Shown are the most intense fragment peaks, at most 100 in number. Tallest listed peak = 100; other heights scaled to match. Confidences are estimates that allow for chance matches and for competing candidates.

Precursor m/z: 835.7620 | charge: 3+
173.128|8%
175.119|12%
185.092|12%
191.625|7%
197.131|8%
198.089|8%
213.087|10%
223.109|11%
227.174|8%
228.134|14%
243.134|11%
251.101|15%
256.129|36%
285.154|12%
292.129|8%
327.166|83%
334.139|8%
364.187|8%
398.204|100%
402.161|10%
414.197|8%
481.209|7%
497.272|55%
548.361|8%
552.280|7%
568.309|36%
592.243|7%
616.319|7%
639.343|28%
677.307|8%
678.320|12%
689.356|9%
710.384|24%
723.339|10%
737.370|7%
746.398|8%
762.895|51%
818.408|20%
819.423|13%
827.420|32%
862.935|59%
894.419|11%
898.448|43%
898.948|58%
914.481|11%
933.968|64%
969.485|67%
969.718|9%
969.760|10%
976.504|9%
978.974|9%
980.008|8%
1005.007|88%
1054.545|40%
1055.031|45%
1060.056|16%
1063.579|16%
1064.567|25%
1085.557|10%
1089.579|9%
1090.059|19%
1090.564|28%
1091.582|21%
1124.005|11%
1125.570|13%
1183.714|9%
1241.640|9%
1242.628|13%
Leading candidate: (ac)-AAAAAVAAAAAEPWPELELAERER (99%)
Molecular formula: C110H173N31O36
Monoisotopic mass: 2504.2660 Da
Share of listed intensity explained: 69%
Bonds covered: 13 of 23
Observed mass: 2504.264 Da
Annotated peaks:
175.12,y1
185.09,b2
228.13,a3
243.13,internal EL
256.13,b3
285.15,internal AAAA
327.17,b4
398.20,b5
497.27,b6
568.31,b7
639.34,b8
710.38,b9
762.90,y12²⁺
818.41,y13-H2O²⁺
827.42,y13²⁺
862.94,y14²⁺
898.45,y15²⁺
898.95,y15²⁺ iso1
933.97,y16²⁺
969.49,y17²⁺
1005.01,y18²⁺
1054.55,y19²⁺
1090.06,y20²⁺
1090.56,y20²⁺ iso1
1125.57,y21²⁺
1241.64,y10

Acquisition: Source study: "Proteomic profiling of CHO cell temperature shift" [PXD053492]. Organism(s): Cricetulus griseus. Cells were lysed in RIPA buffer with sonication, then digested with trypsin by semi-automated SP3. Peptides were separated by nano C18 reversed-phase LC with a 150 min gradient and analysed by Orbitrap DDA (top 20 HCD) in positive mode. Sample conditions: strain: CHO-K1 (monoclonal antibody producing); material: cells; medium: SFM-II; treatment: 37 °C (no shift). Peptides were generated by digestion with trypsin. Instrument: Orbitrap Eclipse; fragmentation: HCD.